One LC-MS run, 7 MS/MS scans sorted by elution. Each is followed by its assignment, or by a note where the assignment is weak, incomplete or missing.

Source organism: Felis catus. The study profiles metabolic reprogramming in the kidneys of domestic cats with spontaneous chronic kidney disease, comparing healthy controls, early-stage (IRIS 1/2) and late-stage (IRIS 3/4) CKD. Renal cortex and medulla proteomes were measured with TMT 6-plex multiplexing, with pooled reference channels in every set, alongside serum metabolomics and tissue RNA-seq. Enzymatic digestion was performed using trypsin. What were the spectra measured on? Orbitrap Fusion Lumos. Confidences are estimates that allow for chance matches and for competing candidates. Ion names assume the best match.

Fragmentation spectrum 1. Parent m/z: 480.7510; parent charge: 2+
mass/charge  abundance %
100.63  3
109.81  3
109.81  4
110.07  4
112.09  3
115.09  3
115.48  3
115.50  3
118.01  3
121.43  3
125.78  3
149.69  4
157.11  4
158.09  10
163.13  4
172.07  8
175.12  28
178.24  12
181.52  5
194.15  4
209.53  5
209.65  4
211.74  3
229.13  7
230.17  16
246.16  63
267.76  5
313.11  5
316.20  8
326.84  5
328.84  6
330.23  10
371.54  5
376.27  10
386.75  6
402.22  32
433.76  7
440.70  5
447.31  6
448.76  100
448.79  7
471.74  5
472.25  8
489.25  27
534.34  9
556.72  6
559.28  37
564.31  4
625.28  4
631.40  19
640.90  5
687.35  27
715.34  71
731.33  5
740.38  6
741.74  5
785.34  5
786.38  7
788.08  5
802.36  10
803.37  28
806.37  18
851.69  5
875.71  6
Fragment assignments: none made
Putative IDs: unknown

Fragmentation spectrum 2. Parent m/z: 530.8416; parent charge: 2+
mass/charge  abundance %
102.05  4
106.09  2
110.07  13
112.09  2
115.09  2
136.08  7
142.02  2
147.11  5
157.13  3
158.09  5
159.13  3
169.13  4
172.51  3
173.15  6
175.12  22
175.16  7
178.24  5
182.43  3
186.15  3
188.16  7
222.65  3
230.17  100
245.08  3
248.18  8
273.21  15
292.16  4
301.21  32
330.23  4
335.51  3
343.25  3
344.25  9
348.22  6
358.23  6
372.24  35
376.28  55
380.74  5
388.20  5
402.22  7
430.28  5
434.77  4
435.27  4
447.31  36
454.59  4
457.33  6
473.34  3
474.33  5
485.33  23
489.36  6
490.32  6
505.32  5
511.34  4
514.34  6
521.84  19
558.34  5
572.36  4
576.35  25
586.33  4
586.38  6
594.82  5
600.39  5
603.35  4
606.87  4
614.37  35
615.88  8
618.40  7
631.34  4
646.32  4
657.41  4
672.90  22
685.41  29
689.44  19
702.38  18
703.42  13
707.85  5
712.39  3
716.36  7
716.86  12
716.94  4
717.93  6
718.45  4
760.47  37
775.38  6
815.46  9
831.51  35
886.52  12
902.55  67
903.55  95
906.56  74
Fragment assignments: none made
Putative IDs: none found

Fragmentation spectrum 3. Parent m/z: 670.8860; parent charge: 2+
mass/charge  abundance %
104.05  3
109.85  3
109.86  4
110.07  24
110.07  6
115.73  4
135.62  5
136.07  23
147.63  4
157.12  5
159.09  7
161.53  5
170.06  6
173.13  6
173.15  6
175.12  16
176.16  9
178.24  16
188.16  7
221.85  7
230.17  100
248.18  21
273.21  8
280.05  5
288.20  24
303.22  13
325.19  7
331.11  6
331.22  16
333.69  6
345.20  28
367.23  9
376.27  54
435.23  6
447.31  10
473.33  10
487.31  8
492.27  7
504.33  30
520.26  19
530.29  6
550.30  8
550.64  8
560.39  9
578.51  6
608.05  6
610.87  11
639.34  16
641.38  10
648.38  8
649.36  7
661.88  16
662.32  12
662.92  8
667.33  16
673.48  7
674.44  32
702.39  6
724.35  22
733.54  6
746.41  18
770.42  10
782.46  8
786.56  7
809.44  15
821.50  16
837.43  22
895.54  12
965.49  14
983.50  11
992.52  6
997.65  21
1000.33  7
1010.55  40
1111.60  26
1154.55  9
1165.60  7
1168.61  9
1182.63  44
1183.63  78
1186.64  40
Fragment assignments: 376.27 (y1); 504.33 (y2); 345.20 (b1); 492.27 (b2); 724.35 (b4); 837.43 (b5); 965.49 (b6); 487.31 (y2-NH3); 809.44 (a5); 661.88 (precursor-H2O++); 104.05 (imm M); 230.17 (cleaved tag)
Putative IDs:
  [TMT6plex]-DFTMLQK[TMT6plex] | 35%
Likely co-fragmented peptide: [TMT6plex]-DPNIIIAK[TMT6plex], charge 2, m/z 671.43; its peaks: 447.31 (y2); 560.39 (y3); 673.48 (y4); 782.46 (b5); 786.56 (y5); 895.54 (b6); 997.65 (y7)

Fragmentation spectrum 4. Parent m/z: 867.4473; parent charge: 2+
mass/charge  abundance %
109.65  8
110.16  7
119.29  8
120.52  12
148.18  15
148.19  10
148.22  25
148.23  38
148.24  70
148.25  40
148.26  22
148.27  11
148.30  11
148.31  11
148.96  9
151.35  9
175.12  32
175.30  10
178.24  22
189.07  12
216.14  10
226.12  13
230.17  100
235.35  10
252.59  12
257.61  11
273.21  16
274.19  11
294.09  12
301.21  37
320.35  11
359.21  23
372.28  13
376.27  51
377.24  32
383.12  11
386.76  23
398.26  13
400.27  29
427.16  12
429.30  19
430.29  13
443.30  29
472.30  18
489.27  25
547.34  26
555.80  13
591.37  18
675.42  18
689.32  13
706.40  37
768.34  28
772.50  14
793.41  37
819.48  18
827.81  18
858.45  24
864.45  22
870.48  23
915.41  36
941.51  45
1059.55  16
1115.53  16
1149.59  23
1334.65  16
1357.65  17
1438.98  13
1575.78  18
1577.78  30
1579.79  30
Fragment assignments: 175.12 (y1); 689.32 (y5); 915.41 (y7); 1115.53 (y9); 1357.65 (y11); 377.24 (b1); 706.40 (b4); 819.48 (b5); 591.37 (a3); 858.45 (precursor-H2O++); 230.17 (cleaved tag)
Putative IDs:
  [TMT6plex]-FLESLPEEEQQR | 65%

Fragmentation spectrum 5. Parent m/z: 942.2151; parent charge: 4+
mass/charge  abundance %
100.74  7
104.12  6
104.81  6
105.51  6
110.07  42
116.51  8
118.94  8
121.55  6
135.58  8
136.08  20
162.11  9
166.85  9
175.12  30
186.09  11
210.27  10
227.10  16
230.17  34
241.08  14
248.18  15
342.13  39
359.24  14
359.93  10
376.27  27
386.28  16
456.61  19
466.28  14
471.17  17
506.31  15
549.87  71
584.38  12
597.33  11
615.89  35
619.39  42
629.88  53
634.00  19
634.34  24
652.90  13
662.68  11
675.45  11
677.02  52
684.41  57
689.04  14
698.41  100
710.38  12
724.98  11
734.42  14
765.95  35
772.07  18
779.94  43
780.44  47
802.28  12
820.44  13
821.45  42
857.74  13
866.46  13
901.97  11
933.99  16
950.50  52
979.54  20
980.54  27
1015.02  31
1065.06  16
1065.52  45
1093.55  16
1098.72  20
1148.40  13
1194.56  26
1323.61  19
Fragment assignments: none made
Putative IDs: unidentified

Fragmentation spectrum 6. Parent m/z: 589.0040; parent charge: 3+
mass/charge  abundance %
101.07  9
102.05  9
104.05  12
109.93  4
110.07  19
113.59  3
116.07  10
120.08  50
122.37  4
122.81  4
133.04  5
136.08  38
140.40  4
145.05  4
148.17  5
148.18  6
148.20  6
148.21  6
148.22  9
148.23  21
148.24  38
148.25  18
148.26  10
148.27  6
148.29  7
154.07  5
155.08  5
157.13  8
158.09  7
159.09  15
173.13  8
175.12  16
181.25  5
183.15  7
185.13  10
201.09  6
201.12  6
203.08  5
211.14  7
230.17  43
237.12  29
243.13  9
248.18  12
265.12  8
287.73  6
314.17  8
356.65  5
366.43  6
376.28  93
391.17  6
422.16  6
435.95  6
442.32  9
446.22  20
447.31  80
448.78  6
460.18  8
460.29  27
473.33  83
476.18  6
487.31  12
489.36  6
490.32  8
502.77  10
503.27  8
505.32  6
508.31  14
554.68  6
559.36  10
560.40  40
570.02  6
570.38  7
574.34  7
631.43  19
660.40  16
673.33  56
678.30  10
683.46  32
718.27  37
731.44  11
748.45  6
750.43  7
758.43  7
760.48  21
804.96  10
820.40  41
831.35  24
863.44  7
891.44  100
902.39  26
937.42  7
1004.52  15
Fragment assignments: none made
Putative IDs: unassigned
Several fragments fit a peptide of similar m/z: [TMT6plex]-EQADFAIEALAK[TMT6plex], charge 3, m/z 588.67; its peaks: 376.28 (y1); 447.31 (y2); 560.40 (y3); 631.43 (y4); 673.33 (b4); 760.48 (y5); 820.40 (b5); 891.44 (b6); 1004.52 (b7)

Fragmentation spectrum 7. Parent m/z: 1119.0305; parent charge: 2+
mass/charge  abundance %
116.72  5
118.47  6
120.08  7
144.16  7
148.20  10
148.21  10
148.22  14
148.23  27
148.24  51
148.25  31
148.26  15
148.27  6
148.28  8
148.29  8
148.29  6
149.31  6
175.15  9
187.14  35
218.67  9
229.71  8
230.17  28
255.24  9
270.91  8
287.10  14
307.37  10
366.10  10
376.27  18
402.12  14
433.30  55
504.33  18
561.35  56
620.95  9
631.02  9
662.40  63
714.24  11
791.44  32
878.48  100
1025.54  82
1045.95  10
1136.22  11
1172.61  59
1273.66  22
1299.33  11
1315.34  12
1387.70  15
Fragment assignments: none made
Putative IDs: unassigned